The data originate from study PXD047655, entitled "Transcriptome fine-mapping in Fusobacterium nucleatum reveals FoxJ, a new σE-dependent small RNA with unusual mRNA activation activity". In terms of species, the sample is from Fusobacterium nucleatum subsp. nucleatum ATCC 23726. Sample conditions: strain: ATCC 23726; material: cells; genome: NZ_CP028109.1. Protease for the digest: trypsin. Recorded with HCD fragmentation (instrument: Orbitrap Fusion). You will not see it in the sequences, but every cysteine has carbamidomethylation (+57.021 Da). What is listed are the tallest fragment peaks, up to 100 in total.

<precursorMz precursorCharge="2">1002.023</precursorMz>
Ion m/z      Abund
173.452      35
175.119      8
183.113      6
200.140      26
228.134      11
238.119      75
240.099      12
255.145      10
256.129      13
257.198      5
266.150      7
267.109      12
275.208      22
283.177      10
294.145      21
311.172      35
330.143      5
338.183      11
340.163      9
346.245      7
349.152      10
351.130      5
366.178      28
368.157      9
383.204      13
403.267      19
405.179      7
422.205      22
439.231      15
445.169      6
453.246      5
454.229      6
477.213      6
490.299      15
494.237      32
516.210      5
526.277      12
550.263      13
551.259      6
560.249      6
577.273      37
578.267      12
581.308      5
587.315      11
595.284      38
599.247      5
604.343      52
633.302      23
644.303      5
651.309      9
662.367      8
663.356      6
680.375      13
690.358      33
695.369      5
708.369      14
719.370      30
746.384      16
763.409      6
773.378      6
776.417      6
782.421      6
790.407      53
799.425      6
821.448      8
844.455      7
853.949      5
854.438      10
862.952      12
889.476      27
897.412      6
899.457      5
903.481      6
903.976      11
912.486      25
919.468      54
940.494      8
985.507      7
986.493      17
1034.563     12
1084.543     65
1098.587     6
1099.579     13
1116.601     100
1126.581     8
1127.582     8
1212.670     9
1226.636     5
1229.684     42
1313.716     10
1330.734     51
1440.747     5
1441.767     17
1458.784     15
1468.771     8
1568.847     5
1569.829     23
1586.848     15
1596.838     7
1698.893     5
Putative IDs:
* [Acetyl]-M[Oxidation]VQQQTILNVADNSGAKK	90%
Intensity explained: 36%; Backbone bonds with an ion: 13 of 17; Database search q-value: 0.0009; From protein: Large ribosomal subunit protein uL14 (rplN, Q8RIG5); Organism: Fusobacterium nucleatum; Observed mass: 2002.031 Da; Order not shown by the fragments: M1-Q3, L8-N9
Peaks accounted for: 257.198 [y2-H2O], 275.208 [y2], 330.143 [NSGA internal], 346.245 [y3], 403.267 [y4], 490.299 [y5], 587.315 [y6-NH3], 604.343 [y6], 719.370 [y7], 773.378 [y8-NH3], 790.407 [y8], 889.476 [y9], 985.507 [y10-H2O], 986.493 [y10-NH3], 1098.587 [y11-H2O], 1099.579 [y11-NH3], 1116.601 [y11], 1212.670 [y12-NH3], 1229.684 [y12], 1313.716 [y13-NH3], 1330.734 [y13], 1441.767 [y14-NH3], 1458.784 [y14], 1568.847 [y15-H2O], 1569.829 [y15-NH3], 1586.848 [y15]